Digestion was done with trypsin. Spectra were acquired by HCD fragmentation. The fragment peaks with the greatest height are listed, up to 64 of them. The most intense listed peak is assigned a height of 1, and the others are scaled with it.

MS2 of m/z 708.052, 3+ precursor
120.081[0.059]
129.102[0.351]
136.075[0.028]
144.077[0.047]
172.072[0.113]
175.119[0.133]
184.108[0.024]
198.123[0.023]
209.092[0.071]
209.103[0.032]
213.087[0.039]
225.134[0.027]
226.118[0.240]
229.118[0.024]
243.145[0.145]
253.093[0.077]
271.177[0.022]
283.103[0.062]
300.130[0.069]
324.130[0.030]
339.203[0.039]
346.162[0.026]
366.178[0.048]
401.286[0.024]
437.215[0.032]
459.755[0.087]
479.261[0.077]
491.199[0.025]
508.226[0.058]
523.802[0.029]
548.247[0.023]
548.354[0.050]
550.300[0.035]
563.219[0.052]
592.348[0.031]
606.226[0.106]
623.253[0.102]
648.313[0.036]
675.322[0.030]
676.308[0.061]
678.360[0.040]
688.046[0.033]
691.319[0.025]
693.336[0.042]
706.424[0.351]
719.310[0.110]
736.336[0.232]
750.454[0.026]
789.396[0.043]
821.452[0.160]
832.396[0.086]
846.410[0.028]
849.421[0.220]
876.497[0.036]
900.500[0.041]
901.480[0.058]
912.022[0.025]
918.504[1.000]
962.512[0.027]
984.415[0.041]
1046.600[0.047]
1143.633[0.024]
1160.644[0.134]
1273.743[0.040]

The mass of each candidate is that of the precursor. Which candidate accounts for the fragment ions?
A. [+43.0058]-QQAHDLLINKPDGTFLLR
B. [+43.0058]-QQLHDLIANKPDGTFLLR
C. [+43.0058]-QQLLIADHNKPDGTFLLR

A, i.e. [+43.0058]-QQAHDLLINKPDGTFLLR. Matching b and y ions: 19 for A, 14 for B and 14 for C.

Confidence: 99%
Fragment ions: 120.081 = imm. F, 144.077 = a1, 172.072 = b1, 175.119 = y1, 209.103 = internal AH, 213.087 = internal PD, 229.118 = internal DL, 243.145 = internal NK, 253.093 = internal HD, 271.177 = y2-17, 283.103 = b2-17, 300.130 = b2, 324.130 = internal AHD, 366.178 = internal HDL, 401.286 = y3, 437.215 = internal AHDL, 459.755 = y8^2, 479.261 = internal HDLL, 491.199 = b4-17, 508.226 = b4, 523.802 = y9^2, 548.354 = y4, 606.226 = b5-17, 623.253 = b5, 706.424 = y6, 719.310 = b6-17, 736.336 = b6, 750.454 = y13^2, 821.452 = y7, 832.396 = b7-17, 849.421 = b7, 876.497 = y15^2, 900.500 = y8-18, 901.480 = y8-17, 918.504 = y8, 962.512 = b8, 1046.600 = y9, 1160.644 = y10